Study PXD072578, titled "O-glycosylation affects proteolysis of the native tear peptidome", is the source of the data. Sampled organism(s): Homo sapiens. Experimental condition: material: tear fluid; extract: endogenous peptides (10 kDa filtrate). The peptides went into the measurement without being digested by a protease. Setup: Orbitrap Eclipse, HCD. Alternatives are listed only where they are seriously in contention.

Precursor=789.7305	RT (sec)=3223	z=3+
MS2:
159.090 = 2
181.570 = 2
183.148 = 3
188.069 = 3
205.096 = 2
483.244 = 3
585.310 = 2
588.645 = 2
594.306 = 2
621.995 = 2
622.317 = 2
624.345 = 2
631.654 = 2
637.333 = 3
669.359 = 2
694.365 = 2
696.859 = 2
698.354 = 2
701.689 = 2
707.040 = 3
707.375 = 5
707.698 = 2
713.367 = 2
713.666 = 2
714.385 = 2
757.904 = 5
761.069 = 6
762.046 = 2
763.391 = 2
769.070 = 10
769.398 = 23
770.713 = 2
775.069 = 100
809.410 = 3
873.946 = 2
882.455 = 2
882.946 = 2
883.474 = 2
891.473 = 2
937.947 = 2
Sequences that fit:
1. SQEPQPWIQIMFLFQQSLF: 0.60
Peak assignments: 769.398: y6+, 159.090: imm(W), 882.455: y7+, 622.317: y5+